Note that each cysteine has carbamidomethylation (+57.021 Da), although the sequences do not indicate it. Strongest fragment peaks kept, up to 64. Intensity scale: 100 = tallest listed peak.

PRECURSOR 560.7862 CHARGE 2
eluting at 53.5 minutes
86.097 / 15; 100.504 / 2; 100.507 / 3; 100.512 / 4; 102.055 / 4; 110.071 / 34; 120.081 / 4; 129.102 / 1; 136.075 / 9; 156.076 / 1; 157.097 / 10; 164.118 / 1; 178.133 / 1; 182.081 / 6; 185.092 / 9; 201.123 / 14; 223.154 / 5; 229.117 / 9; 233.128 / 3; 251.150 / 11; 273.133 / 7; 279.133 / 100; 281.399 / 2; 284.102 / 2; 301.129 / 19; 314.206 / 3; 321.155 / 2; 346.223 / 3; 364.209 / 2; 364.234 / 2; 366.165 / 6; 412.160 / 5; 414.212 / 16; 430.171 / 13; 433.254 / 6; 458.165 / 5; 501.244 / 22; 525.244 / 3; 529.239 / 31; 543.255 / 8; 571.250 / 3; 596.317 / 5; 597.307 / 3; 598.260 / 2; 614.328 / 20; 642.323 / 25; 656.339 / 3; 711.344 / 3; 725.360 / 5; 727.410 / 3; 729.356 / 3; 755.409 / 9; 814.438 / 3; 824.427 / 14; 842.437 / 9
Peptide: VEYHLLSPY [0.99]
Mods: none
Theoretical neutral mass: 1119.5601 Da
Mass error: -2.0 ppm
Share of listed intensity explained: 86%
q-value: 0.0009
Taxon: Bos taurus
Measured neutral mass: 1119.558 Da
Specificity: one end was not made by the enzyme
Order not fixed by the main ion series: V1-E2, Y3-H4
Peaks accounted for:
86.097 / 15 immonium L/I; 100.504 / 2 none; 100.507 / 3 none; 100.512 / 4 none; 102.055 / 4 immonium E; 110.071 / 34 immonium H; 120.081 / 4 none; 129.102 / 1 none; 136.075 / 9 immonium Y; 156.076 / 1 none; 157.097 / 10 internal SP-CO; 164.118 / 1 none; 178.133 / 1 none; 182.081 / 6 y1; 185.092 / 9 internal SP; 201.123 / 14 a2; 223.154 / 5 internal HL-CO; 229.117 / 9 b2; 233.128 / 3 none; 251.150 / 11 internal HL; 273.133 / 7 internal YH-CO; 279.133 / 100 y2; 281.399 / 2 none; 284.102 / 2 none; 301.129 / 19 internal YH; 314.206 / 3 internal LLS; 321.155 / 2 none; 346.223 / 3 none; 364.209 / 2 none; 364.234 / 2 internal HLL; 366.165 / 6 y3; 412.160 / 5 internal EYH-H2O; 414.212 / 16 internal YHL; 430.171 / 13 internal EYH; 433.254 / 6 none; 458.165 / 5 none; 501.244 / 22 a4; 525.244 / 3 none; 529.239 / 31 b4; 543.255 / 8 internal EYHL; 571.250 / 3 none; 596.317 / 5 none; 597.307 / 3 none; 598.260 / 2 none; 614.328 / 20 a5; 642.323 / 25 b5; 656.339 / 3 none; 711.344 / 3 none; 725.360 / 5 none; 727.410 / 3 a6; 729.356 / 3 none; 755.409 / 9 b6; 814.438 / 3 a7; 824.427 / 14 b7-H2O; 842.437 / 9 b7

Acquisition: The specimen is from Bos taurus. Cells incubated 12 h in RPMI with 20% EV-depleted FCS; EV isolated from supernatant by ultracentrifugation, trypsin-digested; nanoLC-MS/MS on Q Exactive HF with Ultimate 3000; label-free quantification in Progenesis QI, Mascot search. Experimental condition: strain: TBL20 (BL20 infected with Theileria annulata Hissar); material: extracellular vesicles from culture supernatant; treatment: Theileria annulata infection; time: 12 hours conditioning; medium: RPMI with 20% EV-depleted fetal calf serum; extract: ultracentrifugation EV pellet, tryptic digest. Digestion: trypsin.